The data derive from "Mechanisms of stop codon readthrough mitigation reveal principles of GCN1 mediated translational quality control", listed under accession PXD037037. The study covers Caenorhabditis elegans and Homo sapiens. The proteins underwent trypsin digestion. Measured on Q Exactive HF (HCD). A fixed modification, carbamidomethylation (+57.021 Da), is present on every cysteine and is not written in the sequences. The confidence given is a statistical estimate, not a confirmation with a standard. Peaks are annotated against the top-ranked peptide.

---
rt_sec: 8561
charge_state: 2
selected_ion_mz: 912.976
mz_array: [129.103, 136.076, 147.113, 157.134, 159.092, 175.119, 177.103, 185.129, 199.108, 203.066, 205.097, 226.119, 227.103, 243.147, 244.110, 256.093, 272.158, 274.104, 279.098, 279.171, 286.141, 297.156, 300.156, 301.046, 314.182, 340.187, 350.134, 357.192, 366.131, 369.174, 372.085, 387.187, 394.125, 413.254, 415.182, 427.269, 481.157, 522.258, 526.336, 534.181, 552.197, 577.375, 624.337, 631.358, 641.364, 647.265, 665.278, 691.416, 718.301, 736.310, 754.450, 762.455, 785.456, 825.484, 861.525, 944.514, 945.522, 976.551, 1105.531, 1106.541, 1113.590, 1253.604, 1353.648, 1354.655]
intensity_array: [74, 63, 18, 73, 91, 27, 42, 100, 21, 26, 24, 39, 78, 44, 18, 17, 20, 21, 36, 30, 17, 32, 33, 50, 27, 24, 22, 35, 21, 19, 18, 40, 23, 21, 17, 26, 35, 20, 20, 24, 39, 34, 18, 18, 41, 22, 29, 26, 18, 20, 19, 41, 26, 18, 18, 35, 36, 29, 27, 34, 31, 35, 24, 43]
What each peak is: 136.076: Y immonium; 157.134: a2; 185.129: b2; 256.093: int. ASD-H2O; 272.158: b3; 274.104: int. ASD; 279.171: y2; 286.141: int. DVA; 300.156: int. DAL; 314.182: int. ANK; 350.134: int. YDA; 366.131: int. SDY; 369.174: b4-H2O; 387.187: b4; 394.125: int. DYD; 413.254: int. VANK; 415.182: int. DALD; 427.269: int. ANKI; 481.157: int. SDYD; 577.375: y5; 647.265: b6-H2O; 665.278: b6; 691.416: y6; 718.301: b7-H2O; 736.310: b7; 762.455: y7; 861.525: y8; 976.551: y9
Match: LASDYDALDVANKIGFI, 99%
Monoisotopic mass: 1823.9305 Da | Share of listed intensity explained: 42% | Bond coverage: 11 of 16 | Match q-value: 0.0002 | Protein: Large ribosomal subunit protein uL23B (rpl-23A.2, Q20647) | Position in protein: 130-146 | Taxon: Caenorhabditis elegans